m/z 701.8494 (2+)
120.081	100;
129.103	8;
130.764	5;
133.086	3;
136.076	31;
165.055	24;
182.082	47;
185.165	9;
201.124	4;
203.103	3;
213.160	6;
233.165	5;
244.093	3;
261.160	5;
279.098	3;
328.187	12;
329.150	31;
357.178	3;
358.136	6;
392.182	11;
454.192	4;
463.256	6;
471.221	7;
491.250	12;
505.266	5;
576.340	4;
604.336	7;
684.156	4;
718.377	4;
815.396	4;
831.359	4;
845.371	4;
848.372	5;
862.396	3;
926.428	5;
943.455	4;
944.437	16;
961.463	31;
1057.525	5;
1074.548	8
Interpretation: VLDYINGGELFY (prob. 99%)
Modifications: none; Matched intensity: 82%; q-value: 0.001; Protein match: Serine/threonine-protein kinase Sgk1 (SGK1, O00141); Measured neutral mass: 1401.684 Da; Residues whose order the peaks leave open: V1-L2, G7-E9
Fragment matches: 182.082 y1; 329.150 y2; 213.160 b2; 328.187 b3; 491.250 b4; 604.336 b5; 718.377 b6; 961.463 b9; 1074.548 b10; 815.396 b8-17; 943.455 b9-18; 944.437 b9-17; 1057.525 b10-17; 185.165 a2; 463.256 a4; 576.340 a5; 233.165 int LF-28; 244.093 int GGE; 261.160 int LF; 279.098 int DY; 357.178 int GGEL; 358.136 int NGGE; 392.182 int LDY; 505.266 int LDYI; 120.081 imm(F); 136.076 imm(Y)

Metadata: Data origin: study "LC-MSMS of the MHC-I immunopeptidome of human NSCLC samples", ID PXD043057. The material is from Homo sapiens. The sample: material: lung tumor tissue; clinical group: non-small cell lung carcinoma; extract: MHC class I immunoprecipitation (W6/32), eluted peptides. The spectra come from peptides that were not subjected to protease digestion. The spectra were recorded on orbitrap.